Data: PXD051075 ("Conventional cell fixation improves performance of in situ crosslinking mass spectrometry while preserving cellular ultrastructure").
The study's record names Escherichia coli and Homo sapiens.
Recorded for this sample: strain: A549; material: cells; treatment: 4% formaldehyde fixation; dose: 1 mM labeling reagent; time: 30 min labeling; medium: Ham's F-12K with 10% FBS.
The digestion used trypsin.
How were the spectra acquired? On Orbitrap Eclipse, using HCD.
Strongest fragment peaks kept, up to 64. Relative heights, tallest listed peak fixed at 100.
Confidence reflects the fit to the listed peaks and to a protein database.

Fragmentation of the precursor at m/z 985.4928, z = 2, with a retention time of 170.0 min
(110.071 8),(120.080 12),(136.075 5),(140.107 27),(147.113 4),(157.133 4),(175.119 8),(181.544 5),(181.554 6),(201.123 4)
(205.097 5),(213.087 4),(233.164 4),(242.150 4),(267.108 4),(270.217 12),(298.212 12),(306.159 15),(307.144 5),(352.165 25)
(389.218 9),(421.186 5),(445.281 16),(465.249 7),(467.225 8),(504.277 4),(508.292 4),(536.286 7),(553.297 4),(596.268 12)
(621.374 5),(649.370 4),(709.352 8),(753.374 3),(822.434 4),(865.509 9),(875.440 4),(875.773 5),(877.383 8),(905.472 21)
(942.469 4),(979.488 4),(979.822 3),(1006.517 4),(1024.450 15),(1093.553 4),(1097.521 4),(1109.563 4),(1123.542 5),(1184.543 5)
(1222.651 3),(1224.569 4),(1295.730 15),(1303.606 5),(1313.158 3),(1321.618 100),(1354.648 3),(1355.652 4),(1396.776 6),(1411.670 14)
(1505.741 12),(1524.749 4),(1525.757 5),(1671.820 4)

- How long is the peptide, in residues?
  17 amino acid residues.

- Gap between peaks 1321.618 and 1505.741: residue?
  Spacing 184.123 -> lysine (K) with propionylation, residue mass 184.121.

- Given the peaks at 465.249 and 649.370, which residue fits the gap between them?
  Gap 184.121: lysine (K) with propionylation, residue mass 184.121.

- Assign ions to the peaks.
  175.119 y1; 306.159 y2; 421.186 y3; 877.383 y8; 1024.450 y9; 1224.569 y11; 1321.618 y12; 1505.741 y13; 753.374 y13++; 205.097 b2; 352.165 b3; 465.249 b4; 649.370 b5; 1303.606 y12-H2O; 621.374 a5; 201.123 int. TV; 270.217 int. IK(prop)-CO; 298.212 int. IK(prop); 445.281 int. FIK(prop); 120.080 F immonium

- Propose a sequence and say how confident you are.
  - GFFIK(prop)PTVFGGVQDDMR | fairly confident

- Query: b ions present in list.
  b2, b3, b4 and b5.

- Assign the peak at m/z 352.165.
  Peak at m/z 352.165, assigned b3: the first 3 residues (GFF), charge 1+.